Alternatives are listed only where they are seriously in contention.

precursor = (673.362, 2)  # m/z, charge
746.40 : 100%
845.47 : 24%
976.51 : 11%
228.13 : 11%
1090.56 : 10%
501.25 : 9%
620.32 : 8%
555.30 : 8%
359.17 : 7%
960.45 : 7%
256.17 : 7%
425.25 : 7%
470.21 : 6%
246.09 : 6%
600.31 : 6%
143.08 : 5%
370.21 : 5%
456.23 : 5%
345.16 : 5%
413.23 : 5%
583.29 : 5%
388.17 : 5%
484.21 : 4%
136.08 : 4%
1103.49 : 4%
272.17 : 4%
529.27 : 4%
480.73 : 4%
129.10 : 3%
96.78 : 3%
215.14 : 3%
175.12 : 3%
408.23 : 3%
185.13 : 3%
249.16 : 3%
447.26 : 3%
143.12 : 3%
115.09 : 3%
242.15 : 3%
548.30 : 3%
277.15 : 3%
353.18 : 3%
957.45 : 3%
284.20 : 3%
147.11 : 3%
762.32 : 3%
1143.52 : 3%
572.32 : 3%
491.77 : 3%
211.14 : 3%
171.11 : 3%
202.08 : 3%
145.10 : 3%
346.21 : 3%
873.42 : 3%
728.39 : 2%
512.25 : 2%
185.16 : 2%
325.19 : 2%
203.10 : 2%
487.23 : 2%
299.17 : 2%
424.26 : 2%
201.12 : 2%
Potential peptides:
- AALNMVPTTTGAAK (prob. 99%)
PTMs: none
Theoretical neutral mass: 1344.7071 Da
Share of listed intensity explained: 62%
Bonds covered: 9 of 13
Measured neutral mass: 1344.709 Da
Specificity: one end was not made by the enzyme
Residues whose order the peaks leave open: P7-T8, G11-A13
Marked peaks: 115.09 = a_2, 129.10 = y_1-H2O, 143.08 = b_2, 147.11 = y_1, 185.13 = internal AL, 201.12 = y_2-NH3, 203.10 = internal TT, 228.13 = internal LN, 246.09 = internal NM, 256.17 = b_3, 299.17 = internal ALN, 345.16 = internal NMV, 346.21 = y_4, 353.18 = b_4-NH3, 359.17 = internal LNM, 370.21 = b_4, 447.26 = y_5, 501.25 = b_5, 548.30 = y_6, 583.29 = b_6-NH3, 728.39 = y_8-H2O, 746.40 = y_8, 845.47 = y_9, 976.51 = y_10, 1090.56 = y_11

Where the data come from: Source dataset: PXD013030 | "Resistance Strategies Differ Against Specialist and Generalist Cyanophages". Protease: trypsin. Fragment spectra were generated by HCD and measured on Q Exactive.